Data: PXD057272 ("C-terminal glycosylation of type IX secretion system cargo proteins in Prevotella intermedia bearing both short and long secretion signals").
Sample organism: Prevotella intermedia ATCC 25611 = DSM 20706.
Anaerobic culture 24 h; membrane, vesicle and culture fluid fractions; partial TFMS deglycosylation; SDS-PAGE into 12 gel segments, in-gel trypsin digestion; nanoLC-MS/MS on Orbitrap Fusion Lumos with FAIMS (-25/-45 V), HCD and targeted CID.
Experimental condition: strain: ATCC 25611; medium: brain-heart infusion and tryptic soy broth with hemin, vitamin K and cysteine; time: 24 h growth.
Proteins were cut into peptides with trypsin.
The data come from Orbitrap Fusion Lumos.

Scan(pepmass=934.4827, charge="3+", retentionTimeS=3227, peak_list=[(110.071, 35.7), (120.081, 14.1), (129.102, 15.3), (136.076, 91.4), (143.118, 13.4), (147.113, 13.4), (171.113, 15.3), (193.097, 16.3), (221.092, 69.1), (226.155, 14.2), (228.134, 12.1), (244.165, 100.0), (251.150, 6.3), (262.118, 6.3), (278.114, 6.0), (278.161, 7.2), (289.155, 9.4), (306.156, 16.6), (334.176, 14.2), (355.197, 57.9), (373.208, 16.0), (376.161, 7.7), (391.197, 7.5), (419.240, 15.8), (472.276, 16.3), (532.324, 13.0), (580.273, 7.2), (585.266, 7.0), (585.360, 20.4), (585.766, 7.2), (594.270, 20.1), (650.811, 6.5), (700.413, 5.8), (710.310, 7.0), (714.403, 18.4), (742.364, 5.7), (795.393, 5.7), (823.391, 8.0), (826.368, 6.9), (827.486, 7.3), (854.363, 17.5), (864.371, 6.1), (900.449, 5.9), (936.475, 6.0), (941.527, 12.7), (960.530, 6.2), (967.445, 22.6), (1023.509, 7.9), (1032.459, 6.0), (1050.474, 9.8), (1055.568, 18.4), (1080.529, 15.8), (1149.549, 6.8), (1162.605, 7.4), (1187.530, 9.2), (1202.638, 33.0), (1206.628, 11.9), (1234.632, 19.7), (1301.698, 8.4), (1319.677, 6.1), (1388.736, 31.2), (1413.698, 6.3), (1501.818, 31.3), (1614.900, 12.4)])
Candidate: YGLGSSDTTPAHIISVFNNLELVEPK
Confidence in the match: 99%
Competing matches: none in contention
Formula: C126H197N31O41
Monoisotopic mass: 2800.4283 Da
Source protein: Pyruvate:ferredoxin (Flavodoxin) oxidoreductase (nifJ, A0A2D3L4L9)
Species: Prevotella intermedia
Neutral mass: 2800.426 Da
Annotated peaks: 147.113 y1 | 244.165 y2 | 373.208 y3 | 472.276 y4 | 585.360 y5 | 714.403 y6 | 827.486 y7 | 941.527 y8 | 1055.568 y9 | 1202.638 y10 | 1301.698 y11 | 1388.736 y12 | 1501.818 y13 | 1614.900 y14 | 960.530 y17^2 | 1162.605 y21^2 | 1234.632 y23^2 | 1319.677 y25^2 | 221.092 b2 | 334.176 b3 | 391.197 b4 | 1050.474 b11 | 1187.530 b12 | 594.270 b12^2 | 650.811 b13^2 | 1413.698 b14 | 129.102 y1-H2O | 226.155 y2-H2O | 355.197 y3-H2O | 864.371 b9-H2O | 1032.459 b11-H2O | 585.266 b12-H2O^2 | 193.097 a2 | 143.118 internal GL-CO | 171.113 internal GL | 228.134 internal NL | 251.150 internal HI | 262.118 internal FN | 306.156 internal PAH | 376.161 internal FNN | 419.240 internal PAHI | 532.324 internal PAHII | 110.071 H immonium | 120.081 F immonium | 136.076 Y immonium | 585.766 b12-H2O^2 iso1